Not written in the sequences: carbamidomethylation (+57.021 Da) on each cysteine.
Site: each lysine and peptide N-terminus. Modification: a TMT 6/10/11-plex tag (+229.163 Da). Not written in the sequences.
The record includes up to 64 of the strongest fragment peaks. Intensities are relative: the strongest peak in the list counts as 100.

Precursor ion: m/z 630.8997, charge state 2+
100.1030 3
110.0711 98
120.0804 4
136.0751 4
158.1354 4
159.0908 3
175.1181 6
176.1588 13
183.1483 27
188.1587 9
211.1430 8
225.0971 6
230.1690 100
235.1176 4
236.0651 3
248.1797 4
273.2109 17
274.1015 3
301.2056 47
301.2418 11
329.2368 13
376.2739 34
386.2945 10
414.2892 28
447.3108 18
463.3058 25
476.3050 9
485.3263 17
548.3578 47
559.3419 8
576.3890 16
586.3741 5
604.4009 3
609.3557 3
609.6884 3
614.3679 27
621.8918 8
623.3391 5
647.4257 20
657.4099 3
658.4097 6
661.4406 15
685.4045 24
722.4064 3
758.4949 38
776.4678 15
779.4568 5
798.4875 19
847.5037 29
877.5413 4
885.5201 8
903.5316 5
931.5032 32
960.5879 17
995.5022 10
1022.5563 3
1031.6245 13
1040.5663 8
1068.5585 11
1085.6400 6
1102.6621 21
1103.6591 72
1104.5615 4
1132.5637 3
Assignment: AIAEALSK
ID confidence: 99%
Formula: C51[13C]8H103N11[15N]2O16; Share of listed intensity explained: 45%; Bond coverage: 7 of 7; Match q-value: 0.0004; Protein match: Ran GTPase-activating protein 1 (NEMVEDRAFT_v1g218953, A7SXB3); Species: Nematostella vectensis
Fragment ions: {"intact tag": 230.17, "b1": 301.21, "y1": 376.27, "y6": 847.50, "b2": 414.29, "b4": 614.37, "y2": 463.31, "b5": 685.40, "y4": 647.43, "b6": 798.49, "y7": 960.59, "b3": 485.33, "a1": 273.21, "y3": 576.39, "y5": 776.47, "a2": 386.29, "b7": 885.52, "prec-H2O²⁺": 621.89, "a4": 586.37, "a5": 657.41}

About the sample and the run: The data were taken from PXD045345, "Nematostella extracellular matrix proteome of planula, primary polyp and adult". Origin (species): Nematostella vectensis. Recorded for this sample: material: decellularized mesoglea (extracellular matrix). The proteins underwent trypsin digestion. MS used: Q Exactive.